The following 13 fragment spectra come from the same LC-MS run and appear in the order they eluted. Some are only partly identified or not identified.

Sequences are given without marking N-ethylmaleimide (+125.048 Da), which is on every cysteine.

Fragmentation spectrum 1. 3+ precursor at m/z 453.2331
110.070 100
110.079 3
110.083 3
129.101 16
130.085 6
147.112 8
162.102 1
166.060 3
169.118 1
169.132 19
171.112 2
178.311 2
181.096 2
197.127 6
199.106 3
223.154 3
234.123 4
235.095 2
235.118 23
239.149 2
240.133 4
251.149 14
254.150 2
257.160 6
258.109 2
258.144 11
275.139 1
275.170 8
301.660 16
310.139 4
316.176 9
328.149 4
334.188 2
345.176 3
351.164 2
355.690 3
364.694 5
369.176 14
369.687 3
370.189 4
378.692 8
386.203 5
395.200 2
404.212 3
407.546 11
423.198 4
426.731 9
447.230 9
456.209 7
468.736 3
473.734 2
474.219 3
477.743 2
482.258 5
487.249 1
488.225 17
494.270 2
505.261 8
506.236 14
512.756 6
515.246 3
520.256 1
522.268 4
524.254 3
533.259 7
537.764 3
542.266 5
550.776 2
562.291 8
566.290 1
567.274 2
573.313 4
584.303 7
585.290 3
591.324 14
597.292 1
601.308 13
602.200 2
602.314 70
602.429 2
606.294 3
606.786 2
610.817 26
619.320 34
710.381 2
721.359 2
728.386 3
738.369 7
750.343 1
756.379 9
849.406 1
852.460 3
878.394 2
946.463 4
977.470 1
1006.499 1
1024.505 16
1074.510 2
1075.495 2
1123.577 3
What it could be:
  HPVGDLHPTEQK (very high, 99%)
Peak identities: y1 +K (147.11), y2 +Q (275.17), y3 +E (404.21), y4 +T (505.26), y5 +P (602.31), y5++ (301.66), y6++ +H (370.19), y7 +L (852.46), y7++ (426.73), y9 +GD (1024.51), y9++ (512.76), y10 +V (1123.58), y10++ (562.29), y11++ +P (610.82), y11+++ (407.55), b2 +HP (235.12), b3 +V (334.19), b5 +GD (506.24), b6 +L (619.32), b7 +H (756.38), b7++ (378.69), b9++ +PT (477.74), b10++ +E (542.27), b11++ +Q (606.29), y1-H2O (129.10), y1-NH3 (130.09), y2-H2O (257.16), y2-NH3 (258.14), y3-H2O (386.20), y4-H2O (487.25), y5-H2O (584.30), y5-NH3 (585.29), y6-H2O (721.36), y9-H2O (1006.50), b3-H2O (316.18), b5-H2O (488.23), b6-H2O (601.31), b7-H2O (738.37), b7-H2O++ (369.69), b9-H2O++ (468.74), b10-H2O++ (533.26), b11-H2O++ (597.29), a6 (591.32), a7 (728.39), parent-H2O+++ (447.23), internal PV-CO (169.13), internal PT-CO (171.11), internal PT-H2O (181.10), internal PV (197.13), internal PT (199.11), internal LH-CO (223.15), internal LH (251.15), internal PVG (254.15), internal EQ (258.11), internal PTE-H2O (310.14), internal PTE (328.15), internal PVGD (369.18), internal GDLH (423.20), internal PTEQ (456.21), internal PVGDL (482.26), H immonium (110.07)

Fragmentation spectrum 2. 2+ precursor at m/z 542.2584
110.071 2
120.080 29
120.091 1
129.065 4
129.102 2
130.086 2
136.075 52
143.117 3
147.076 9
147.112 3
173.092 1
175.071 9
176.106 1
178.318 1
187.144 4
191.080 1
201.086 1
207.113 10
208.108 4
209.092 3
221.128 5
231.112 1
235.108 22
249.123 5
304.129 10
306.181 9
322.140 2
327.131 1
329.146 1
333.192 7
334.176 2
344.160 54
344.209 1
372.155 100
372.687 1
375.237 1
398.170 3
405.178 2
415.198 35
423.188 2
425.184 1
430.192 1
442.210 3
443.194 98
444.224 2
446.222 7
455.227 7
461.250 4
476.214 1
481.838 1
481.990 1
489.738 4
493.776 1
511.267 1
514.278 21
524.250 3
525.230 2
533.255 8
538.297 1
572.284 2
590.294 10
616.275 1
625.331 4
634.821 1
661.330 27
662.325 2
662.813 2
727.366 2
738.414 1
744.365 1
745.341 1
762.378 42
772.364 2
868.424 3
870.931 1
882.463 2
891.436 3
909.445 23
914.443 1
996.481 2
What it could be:
  SSFTAEQWK (very high, 99%)
Peak identities: y1 +K (147.11), y2 +W (333.19), y3 +Q (461.25), y4 +E (590.29), y5 +A (661.33), y6 +T (762.38), y7 +F (909.45), y7++ (455.23), y8 +S (996.48), b2 +SS (175.07), b3 +F (322.14), b4 +T (423.19), y1-H2O (129.10), y1-NH3 (130.09), y3-NH3 (444.22), y4-H2O (572.28), y6-H2O (744.37), y6-H2O++ (372.69), y7-H2O (891.44), y7-H2O++ (446.22), y8-H2O++ (489.74), b3-H2O (304.13), b4-H2O (405.18), b5-H2O (476.21), a2 (147.08), parent-H2O++ (533.26), internal AEQ (329.15), internal TAEQ (430.19), F immonium (120.08)

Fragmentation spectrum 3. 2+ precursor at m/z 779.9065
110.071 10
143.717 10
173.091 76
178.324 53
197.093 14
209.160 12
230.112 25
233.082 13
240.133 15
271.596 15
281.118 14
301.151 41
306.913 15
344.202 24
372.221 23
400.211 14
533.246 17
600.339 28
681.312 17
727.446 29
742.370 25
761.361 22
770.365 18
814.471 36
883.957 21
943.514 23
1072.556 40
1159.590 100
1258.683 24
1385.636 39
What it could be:
  SAAAVSGGGSLTPDGALK (high, 90%)
Peak identities: y6 (600.34), y8 +LT (814.47), y12 (1072.56), y13 +S (1159.59), y14 +V (1258.68), b3 +SAA (230.11), b4 +A (301.15), b5 +V (400.21), a5 (372.22)

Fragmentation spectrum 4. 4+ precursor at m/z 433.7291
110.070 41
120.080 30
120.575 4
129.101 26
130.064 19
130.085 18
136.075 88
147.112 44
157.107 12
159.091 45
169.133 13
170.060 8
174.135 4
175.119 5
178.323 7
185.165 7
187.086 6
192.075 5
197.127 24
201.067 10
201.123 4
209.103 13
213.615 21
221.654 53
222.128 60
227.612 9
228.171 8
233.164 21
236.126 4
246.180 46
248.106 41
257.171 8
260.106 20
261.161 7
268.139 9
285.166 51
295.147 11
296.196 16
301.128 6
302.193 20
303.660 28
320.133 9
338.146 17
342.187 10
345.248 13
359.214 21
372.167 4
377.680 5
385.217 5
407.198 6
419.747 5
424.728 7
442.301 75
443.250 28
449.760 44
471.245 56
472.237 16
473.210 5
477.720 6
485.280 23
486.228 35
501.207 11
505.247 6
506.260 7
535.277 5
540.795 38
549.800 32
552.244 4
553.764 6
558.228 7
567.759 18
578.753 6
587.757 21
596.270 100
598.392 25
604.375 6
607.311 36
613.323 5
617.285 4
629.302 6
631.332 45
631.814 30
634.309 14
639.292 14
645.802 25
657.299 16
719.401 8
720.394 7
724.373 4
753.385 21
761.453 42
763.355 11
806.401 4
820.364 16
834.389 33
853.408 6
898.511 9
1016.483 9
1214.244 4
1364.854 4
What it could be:
  RQWYEAHYGVPVVK (very high, 99%)
Peak identities: y1 +K (147.11), y2 +V (246.18), y3 +V (345.25), y4 +P (442.30), y4++ (221.65), y6 +GV (598.39), y7 +Y (761.45), y8 +H (898.51), y8++ (449.76), y9++ +A (485.28), y10++ +E (549.80), y11++ +Y (631.33), y12++ +W (724.37), b2 +RQ (285.17), b3 +W (471.25), b3++ (236.13), b4 +Y (634.31), b5 +E (763.36), b6 +A (834.39), b7++ +H (486.23), b8++ +Y (567.76), b9++ +G (596.27), b10++ +V (645.80), y1-H2O (129.10), y1-NH3 (130.09), y2-H2O (228.17), y10-H2O++ (540.80), b2-NH3 (268.14), b3-NH3++ (227.61), b4-NH3 (617.29), b9-NH3++ (587.76), a2 (257.17), a3 (443.25), internal VP-CO (169.13), internal VP (197.13), internal AH (209.10), internal VPV (296.20), internal HY (301.13), internal EAH-H2O (320.13), internal EAH (338.15), internal AHY (372.17), internal YEAH (501.21), H immonium (110.07), Y immonium (136.08), W immonium (159.09)

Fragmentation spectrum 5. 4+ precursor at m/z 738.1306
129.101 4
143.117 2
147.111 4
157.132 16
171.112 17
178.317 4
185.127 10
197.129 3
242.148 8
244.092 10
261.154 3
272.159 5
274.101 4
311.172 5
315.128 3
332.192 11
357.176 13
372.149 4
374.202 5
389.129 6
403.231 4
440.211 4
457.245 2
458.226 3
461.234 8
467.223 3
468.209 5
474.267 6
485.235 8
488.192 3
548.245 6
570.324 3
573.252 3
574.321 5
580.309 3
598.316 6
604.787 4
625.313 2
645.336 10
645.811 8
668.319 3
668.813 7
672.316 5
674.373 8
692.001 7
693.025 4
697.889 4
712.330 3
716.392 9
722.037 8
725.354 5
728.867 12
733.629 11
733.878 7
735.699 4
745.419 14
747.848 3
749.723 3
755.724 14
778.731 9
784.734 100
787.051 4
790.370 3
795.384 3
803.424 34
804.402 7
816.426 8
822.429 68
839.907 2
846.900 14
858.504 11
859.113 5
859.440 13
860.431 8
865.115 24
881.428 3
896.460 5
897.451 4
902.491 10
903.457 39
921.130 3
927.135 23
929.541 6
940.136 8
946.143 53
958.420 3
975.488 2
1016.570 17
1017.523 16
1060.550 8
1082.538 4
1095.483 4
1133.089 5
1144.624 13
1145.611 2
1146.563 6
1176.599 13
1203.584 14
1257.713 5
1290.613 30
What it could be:
  LGADQISTSERPQGN(+0.98)HIQSALATVAAGQK (low, 60%)
  LGADQISTSERPQ(+0.98)GNHIQSALATVAAGQK (very low, 35%)
Peak identities for the first candidate: y1 +K (147.11), y3 +GQ (332.19), y4 +A (403.23), y5 +A (474.27), y8 +ATV (745.42), y9 +L (858.50), y10 +A (929.54), y11 +S (1016.57), y12 +Q (1144.62), y13 +I (1257.71), y14++ +H (697.89), y18++ (896.46), y20+++ +ER (693.03), y21+++ +S (722.04), y22++ +T (1133.09), y22+++ (755.72), y23++ +S (1176.60), y23+++ (784.73), y24+++ +I (822.43), y25+++ +Q (865.12), y27+++ +AD (927.14), y28+++ +G (946.14), b2 +LG (171.11), b3 +A (242.15), b4 +D (357.18), b5 +Q (485.24), b6 +I (598.32), b16++ (846.90), b21+++ (735.70), y1-H2O (129.10), y5-NH3 (457.25), b5-H2O (467.22), b5-NH3 (468.21), b6-H2O (580.31), b7-NH3 (668.32), a2 (143.12), a6 (570.32), parent-H2O++++ (733.63), parent-NH3++++ (733.88), internal AL-CO (157.13), internal AL (185.13), internal DQ (244.09), internal SAL (272.16), internal ADQ (315.13), internal GADQ (372.15)

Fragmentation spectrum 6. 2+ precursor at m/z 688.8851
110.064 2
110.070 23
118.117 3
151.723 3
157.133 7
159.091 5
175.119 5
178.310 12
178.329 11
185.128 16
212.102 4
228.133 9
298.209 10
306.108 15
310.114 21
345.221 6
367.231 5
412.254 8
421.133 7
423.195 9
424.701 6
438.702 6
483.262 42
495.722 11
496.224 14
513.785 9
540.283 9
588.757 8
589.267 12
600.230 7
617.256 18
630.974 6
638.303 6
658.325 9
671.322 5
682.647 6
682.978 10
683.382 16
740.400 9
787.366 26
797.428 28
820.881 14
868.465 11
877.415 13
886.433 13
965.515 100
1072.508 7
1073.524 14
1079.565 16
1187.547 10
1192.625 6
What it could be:
  ALLNPAGGPPSLGGR (very high, 99%)
Peak identities: y1 +R (175.12), y7 (683.38), y8 +G (740.40), y9 +G (797.43), y10 +A (868.47), y11 +P (965.52), y11++ (483.26), y12 +N (1079.57), y12++ (540.28), y13 +L (1192.63), b2 +AL (185.13), b3 +L (298.21), b4 +N (412.25), a2 (157.13), internal NP (212.10), internal LN (228.13)

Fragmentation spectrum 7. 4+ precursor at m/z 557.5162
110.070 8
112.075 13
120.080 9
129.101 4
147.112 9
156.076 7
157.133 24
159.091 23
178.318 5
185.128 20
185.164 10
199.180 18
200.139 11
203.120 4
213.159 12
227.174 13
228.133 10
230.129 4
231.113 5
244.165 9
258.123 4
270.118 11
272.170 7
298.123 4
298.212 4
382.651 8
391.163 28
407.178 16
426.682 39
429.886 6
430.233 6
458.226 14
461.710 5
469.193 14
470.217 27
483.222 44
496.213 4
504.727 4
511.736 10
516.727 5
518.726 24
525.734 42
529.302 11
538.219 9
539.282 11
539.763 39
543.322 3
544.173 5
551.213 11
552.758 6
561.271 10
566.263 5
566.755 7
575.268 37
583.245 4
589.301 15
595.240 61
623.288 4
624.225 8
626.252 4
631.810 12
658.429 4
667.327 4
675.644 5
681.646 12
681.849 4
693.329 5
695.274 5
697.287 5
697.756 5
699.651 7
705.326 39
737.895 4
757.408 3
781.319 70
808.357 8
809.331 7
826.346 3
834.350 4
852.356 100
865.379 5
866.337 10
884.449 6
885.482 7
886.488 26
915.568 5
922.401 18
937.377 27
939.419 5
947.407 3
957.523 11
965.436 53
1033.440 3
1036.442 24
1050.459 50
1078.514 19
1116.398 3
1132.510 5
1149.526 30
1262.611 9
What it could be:
  IAENHGADGGQVLIAWGMHGGH (very high, 99%)
Peak identities: y1 +H (156.08), y3 +GG (270.12), y4 +H (407.18), y5 +M (538.22), y6 +G (595.24), y6++ (298.12), y7 +W (781.32), y7++ (391.16), y8 +A (852.36), y8++ (426.68), y9 +I (965.44), y9++ (483.22), y10 +L (1078.51), y10++ (539.76), y11++ +V (589.30), y20+++ (681.65), y21+++ +A (705.33), b2 +IA (185.13), b7 (693.33), b8 +D (808.36), b9 +G (865.38), b10 +G (922.40), b11 +Q (1050.46), b11++ (525.73), b12 +V (1149.53), b12++ (575.27), b13 +L (1262.61), b13++ (631.81), b11-NH3 (1033.44), b11-H2O++ (516.73), b12-NH3 (1132.51), b12-H2O++ (566.26), b12-NH3++ (566.76), a2 (157.13), internal VL-CO (185.16), internal LI-CO (199.18), internal QV-CO (200.14), internal VL (213.16), internal LI (227.17), internal QV (228.13), internal AW-CO (230.13), internal AW (258.12), internal LIA (298.21), H immonium (110.07), W immonium (159.09)

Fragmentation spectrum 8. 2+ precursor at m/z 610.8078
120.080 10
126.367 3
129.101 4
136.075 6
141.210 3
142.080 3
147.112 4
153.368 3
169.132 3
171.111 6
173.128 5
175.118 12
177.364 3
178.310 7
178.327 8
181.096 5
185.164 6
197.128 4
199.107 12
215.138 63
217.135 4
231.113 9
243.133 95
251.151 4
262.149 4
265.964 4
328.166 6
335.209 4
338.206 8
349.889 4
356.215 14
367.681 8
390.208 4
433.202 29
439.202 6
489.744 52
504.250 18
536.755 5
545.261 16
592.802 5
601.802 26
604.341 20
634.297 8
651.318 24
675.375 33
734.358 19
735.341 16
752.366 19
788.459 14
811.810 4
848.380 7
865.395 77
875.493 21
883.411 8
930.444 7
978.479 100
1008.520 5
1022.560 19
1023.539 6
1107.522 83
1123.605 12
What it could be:
  IELMT(-18.01)FNQSR (moderate, 80%)
Peak identities: y1 +R (175.12), y2 +S (262.15), y3 +Q (390.21), y4 +N (504.25), y5 +F (651.32), y6 +T(-18.01) (734.36), y6++ (367.68), y7 +M (865.40), y7++ (433.20), y8 +L (978.48), y8++ (489.74), y9 +E (1107.52), b2 +IE (243.13), b3 +L (356.22), y5-NH3 (634.30), y9-H2O++ (545.26), b3-H2O (338.21), a2 (215.14), parent-H2O++ (601.80), internal T(-18.01)F (231.11), internal LMT(-18.01) (328.17), F immonium (120.08)

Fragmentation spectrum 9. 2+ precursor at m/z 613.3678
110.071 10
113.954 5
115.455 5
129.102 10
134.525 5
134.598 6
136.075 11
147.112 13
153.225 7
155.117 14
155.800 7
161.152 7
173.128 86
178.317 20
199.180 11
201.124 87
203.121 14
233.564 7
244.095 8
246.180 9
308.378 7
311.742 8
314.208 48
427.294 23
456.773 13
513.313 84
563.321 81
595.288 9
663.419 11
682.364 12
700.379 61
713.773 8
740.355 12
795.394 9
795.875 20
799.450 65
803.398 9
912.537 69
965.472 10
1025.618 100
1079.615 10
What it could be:
  TVLLVHPGYVK (very high, 99%)
Peak identities: y1 +K (147.11), y2 +V (246.18), y5 +PGY (563.32), y6 +H (700.38), y7 +V (799.45), y8 +L (912.54), y8++ (456.77), y9 +L (1025.62), y9++ (513.31), b2 +TV (201.12), b3 +L (314.21), b4 +L (427.29), b6 +VH (663.42), b10 (1079.62), y1-H2O (129.10), a2 (173.13), H immonium (110.07), Y immonium (136.08)

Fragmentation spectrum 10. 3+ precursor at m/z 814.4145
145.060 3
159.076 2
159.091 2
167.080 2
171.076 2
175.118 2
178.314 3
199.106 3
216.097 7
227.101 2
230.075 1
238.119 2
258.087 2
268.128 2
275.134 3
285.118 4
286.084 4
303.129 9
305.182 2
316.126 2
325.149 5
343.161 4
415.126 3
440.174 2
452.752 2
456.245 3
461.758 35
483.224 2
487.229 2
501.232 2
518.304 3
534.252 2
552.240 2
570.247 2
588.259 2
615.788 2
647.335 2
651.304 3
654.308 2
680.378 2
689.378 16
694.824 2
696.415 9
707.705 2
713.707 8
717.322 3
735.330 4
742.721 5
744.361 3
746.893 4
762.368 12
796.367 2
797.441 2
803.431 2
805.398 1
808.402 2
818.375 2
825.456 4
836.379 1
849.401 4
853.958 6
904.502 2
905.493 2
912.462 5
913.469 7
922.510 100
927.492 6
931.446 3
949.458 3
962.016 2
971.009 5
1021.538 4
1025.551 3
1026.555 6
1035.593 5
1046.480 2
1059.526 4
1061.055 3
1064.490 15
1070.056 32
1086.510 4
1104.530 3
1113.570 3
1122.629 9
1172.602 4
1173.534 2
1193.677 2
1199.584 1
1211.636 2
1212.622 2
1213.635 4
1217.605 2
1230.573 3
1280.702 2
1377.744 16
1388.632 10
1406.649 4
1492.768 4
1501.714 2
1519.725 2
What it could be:
  SGASPTSFTLDPSASLPEGTLHLR (very high, 99%)
Peak identities: y1 +R (175.12), y6 (696.42), y7 +E (825.46), y8 +P (922.51), y8++ (461.76), y9 +L (1035.59), y9++ (518.30), y10 +S (1122.63), y11 +A (1193.68), y12 +S (1280.70), y13 +P (1377.74), y13++ (689.38), y14 +D (1492.77), y14++ (746.89), y15++ +L (803.43), y16++ +T (853.96), y17++ +F (927.49), y18++ +S (971.01), y19++ +T (1021.54), y20++ +P (1070.06), y21++ +S (1113.57), y21+++ (742.72), b2 +SG (145.06), b3 +A (216.10), b4 +S (303.13), b6 +PT (501.23), b7 +S (588.26), b8 +F (735.33), b9 +T (836.38), b10 +L (949.46), b11 +D (1064.49), b15 (1406.65), b16 +L (1519.73), y8-H2O (904.50), y8-NH3 (905.49), y8-H2O++ (452.75), y13-H2O++ (680.38), y18-H2O++ (962.02), y20-H2O++ (1061.06), b4-H2O (285.12), b6-H2O (483.22), b7-H2O (570.25), b8-H2O (717.32), b9-H2O (818.38), b10-H2O (931.45), b11-H2O (1046.48), b13-H2O (1230.57), b15-H2O (1388.63), b16-H2O (1501.71), a4 (275.13), parent-H2O+++ (808.40), internal AS (159.08), internal PT (199.11), internal PE (227.10), internal PSAS (343.16), internal PSASL (456.25), internal PTSFT (534.25), internal PTSFTL (647.34)

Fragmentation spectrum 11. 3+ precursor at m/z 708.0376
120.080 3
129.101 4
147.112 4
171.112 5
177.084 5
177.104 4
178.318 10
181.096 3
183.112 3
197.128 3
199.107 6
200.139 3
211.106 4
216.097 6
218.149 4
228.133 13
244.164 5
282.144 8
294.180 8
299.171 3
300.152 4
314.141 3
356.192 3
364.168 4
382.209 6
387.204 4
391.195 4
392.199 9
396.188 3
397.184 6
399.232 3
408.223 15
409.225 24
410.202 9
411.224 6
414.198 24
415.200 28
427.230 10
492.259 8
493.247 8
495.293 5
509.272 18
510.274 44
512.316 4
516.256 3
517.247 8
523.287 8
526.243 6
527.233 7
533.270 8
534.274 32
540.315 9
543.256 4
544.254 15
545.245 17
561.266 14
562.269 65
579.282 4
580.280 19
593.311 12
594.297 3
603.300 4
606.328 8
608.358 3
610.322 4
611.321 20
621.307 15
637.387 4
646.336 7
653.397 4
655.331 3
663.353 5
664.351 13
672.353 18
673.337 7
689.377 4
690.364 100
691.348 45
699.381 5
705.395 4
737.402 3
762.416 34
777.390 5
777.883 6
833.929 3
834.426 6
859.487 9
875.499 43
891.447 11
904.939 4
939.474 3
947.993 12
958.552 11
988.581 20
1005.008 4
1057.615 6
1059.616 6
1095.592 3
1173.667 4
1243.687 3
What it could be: not identified

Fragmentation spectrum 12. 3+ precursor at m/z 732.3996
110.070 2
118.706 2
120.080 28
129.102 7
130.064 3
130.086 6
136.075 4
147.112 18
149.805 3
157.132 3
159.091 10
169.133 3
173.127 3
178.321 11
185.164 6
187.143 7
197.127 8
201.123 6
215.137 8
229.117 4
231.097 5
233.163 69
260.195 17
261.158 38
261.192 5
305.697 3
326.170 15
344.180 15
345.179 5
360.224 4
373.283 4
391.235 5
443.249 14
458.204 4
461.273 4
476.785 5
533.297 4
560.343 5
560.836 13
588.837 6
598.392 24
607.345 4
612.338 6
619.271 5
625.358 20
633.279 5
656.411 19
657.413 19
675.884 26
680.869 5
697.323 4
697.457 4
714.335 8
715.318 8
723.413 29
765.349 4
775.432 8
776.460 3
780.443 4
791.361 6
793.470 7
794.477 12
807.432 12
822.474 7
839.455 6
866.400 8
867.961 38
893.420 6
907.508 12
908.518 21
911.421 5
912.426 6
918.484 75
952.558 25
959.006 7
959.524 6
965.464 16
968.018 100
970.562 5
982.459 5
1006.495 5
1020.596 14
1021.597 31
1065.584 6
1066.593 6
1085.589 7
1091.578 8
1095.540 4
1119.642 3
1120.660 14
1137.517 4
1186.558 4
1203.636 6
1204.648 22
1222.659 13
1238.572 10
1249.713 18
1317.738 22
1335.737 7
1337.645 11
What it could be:
  FIVTGQDVIHDW(+15.99)AVPALGLK (moderate, 75%)
Peak identities: y1 +K (147.11), y2 +L (260.20), y6 (598.39), y7 +V (697.46), y9 +W(+15.99)A (970.56), y10 +D (1085.59), y11 +H (1222.66), y12 +I (1335.74), y14++ +DV (775.43), y15++ +Q (839.46), y16++ +G (867.96), y17++ +T (918.48), y18++ +V (968.02), b2 +FI (261.16), b3 +V (360.22), b4 +T (461.27), y1-H2O (129.10), y1-NH3 (130.09), y11-H2O (1204.65), y12-H2O (1317.74), y18-H2O++ (959.01), a2 (233.16), internal VP-CO (169.13), internal VT-CO (173.13), internal VP (197.13), internal VT (201.12), H immonium (110.07), F immonium (120.08), W immonium (159.09)

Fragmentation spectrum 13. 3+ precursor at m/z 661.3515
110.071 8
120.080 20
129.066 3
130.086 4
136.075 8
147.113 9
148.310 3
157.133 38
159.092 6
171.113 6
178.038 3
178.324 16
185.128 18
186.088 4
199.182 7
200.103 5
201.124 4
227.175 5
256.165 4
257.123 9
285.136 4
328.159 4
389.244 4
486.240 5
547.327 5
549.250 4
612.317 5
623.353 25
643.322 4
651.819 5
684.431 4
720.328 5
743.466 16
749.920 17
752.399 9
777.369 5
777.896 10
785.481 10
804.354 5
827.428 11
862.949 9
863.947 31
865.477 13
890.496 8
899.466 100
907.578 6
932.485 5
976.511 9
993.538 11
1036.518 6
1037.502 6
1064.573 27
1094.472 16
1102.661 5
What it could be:
  ALACGTTHAFVTPLDLVK (high, 90%)
Peak identities: y1 +K (147.11), y6 (684.43), y7 +T (785.48), y10 +AFV (1102.66), y14++ (749.92), y15++ +C (863.95), y16++ +A (899.47), b2 +AL (185.13), b3 +A (256.17), y1-NH3 (130.09), a2 (157.13), internal VT (201.12), H immonium (110.07), F immonium (120.08)

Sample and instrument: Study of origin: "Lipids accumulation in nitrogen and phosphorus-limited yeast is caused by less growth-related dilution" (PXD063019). Species listed for the study: Yarrowia lipolytica and Rhodotorula toruloides. Sample conditions: strain: IFO0880; material: cells; method: label-free data-dependent acquisition, Orbitrap Fusion Lumos. enzyme=trypsin. Fragmentation was carried out by HCD.